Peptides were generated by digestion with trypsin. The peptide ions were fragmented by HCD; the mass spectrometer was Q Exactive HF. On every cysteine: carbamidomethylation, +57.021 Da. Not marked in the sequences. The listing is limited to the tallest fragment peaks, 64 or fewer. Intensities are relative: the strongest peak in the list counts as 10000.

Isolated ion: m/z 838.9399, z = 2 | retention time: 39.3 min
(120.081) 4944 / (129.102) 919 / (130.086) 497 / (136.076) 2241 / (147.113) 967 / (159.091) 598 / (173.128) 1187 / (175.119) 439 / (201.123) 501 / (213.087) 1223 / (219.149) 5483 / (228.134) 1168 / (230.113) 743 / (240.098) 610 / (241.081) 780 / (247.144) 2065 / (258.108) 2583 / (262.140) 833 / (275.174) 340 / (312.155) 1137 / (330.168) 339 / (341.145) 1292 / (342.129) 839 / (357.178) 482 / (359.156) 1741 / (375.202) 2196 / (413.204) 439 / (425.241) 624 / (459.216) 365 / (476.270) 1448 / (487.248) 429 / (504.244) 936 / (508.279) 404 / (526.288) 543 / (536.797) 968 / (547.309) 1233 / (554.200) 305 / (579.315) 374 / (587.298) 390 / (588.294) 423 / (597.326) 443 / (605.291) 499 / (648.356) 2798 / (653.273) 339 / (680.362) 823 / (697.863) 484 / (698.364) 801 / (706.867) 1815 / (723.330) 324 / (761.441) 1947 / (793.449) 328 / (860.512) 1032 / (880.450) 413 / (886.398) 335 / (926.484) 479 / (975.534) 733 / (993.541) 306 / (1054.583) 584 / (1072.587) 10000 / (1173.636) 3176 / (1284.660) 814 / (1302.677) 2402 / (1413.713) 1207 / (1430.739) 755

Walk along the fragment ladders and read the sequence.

The 2+ precursor ion, m/z 838.9399, has neutral mass 1675.865 Da.

In the y series, reading runs from the C-terminus and begins at water plus a proton (19.018):
y1 147.113: +128.095 = K
y2 262.140: +115.027 = D
y4 476.270: +214.130 = a gap that could be L/I + T
y5 547.309: +71.039 = A
y6 648.356: +101.047 = T
y7 761.441: +113.085 = L/I
y8 860.512: +99.071 = V
y9 975.534: +115.022 = D
y10 1072.587: +97.053 = P
y11 1173.636: +101.049 = T
y13 1430.739: +257.103 = a gap that could be A + W, or C(+57.02) + P, or E + Q
From: last y ion; to: whole peptide (MH+); difference: 246.13 = a gap that could be F + V

b ladder as read from the N-terminus, with a proton (1.007) as the base:
b2 247.144: +246.137 = a gap that could be F + V
b3 375.202: +128.058 = Q
b4 504.244: +129.042 = E
b5 605.291: +101.047 = T

The steps fix [246.137 Da]QETPDVLTA[214.130 Da]DK, where a mass stands for residues that they leave open. I and L are not distinguished.

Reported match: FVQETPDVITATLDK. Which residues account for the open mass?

Gap 246.137 -> FV (246.137)
Gap 214.130 -> TL (214.132)
Whole peptide: calculated 1675.867 Da, measured 1675.865.

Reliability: 99%
Marked peaks: y1 = 147.11, y2 = 262.14, y4 = 476.27, y5 = 547.31, y6 = 648.36, y7 = 761.44, y8 = 860.51, y9 = 975.53, y10 = 1072.59, y10++ = 536.80, y11 = 1173.64, y13 = 1430.74, b2 = 247.14, b3 = 375.20, b4 = 504.24, b5 = 605.29, y1-H2O = 129.10, y1-NH3 = 130.09, y10-H2O = 1054.58, y13-NH3 = 1413.71, y13-H2O++ = 706.87, a2 = 219.15, int(PD) = 213.09, int(VQ) = 228.13, int(QE-CO) = 230.11, int(QE-H2O) = 240.10, int(QE) = 258.11, int(PDV) = 312.16, int(TLD) = 330.17, int(QET-H2O) = 341.15, int(VQE) = 357.18, int(QET) = 359.16, int(TPDV) = 413.20, int(PDVI) = 425.24, int(PDVIT) = 526.29, int(PDVITA) = 597.33, imm F = 120.08